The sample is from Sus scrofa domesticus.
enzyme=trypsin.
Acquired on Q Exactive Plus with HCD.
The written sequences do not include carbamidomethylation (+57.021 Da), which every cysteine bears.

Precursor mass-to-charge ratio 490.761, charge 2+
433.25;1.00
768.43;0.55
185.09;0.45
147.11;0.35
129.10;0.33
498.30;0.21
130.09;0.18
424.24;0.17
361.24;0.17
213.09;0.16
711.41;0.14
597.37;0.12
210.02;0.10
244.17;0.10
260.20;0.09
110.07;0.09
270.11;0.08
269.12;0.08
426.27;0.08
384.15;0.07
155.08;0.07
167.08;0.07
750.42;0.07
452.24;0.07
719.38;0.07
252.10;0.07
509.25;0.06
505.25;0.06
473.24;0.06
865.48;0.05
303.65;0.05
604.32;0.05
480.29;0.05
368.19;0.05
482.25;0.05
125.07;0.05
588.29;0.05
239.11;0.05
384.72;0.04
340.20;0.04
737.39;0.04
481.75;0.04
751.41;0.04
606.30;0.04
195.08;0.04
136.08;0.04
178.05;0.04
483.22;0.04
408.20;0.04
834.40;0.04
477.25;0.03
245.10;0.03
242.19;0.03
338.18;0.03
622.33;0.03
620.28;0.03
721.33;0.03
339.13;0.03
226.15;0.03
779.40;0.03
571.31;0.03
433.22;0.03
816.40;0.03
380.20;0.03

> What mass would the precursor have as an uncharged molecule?
Subtract 1.00728 from the m/z and multiply the result by 2: 979.507 Da.

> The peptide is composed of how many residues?
Peptide length = 9 residues.

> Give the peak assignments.
147.11 → y(1) +K
260.20 → y(2) +L
361.24 → y(3) +T
498.30 → y(4) +H
597.37 → y(5) +V
711.41 → y(6) +N
768.43 → y(7) +G
384.72 → y(7)++
865.48 → y(8) +P
433.25 → y(8)++
213.09 → b(2) +DP
270.11 → b(3) +G
384.15 → b(4) +N
483.22 → b(5) +V
620.28 → b(6) +H
721.33 → b(7) +T
834.40 → b(8) +L
129.10 → y(1)-H2O
130.09 → y(1)-NH3
242.19 → y(2)-H2O
480.29 → y(4)-H2O
750.42 → y(7)-H2O
751.41 → y(7)-NH3
424.24 → y(8)-H2O++
195.08 → b(2)-H2O
252.10 → b(3)-H2O
816.40 → b(8)-H2O
185.09 → a(2)
481.75 → precursor-H2O++
482.25 → precursor-NH3++
155.08 → internal PG
239.11 → internal HT
269.12 → internal PGN
338.18 → internal VHT
368.19 → internal PGNV
408.20 → internal GNVH
505.25 → internal PGNVH
606.30 → internal PGNVHT
110.07 → H immonium

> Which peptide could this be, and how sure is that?
1. DPGNVHTLK	high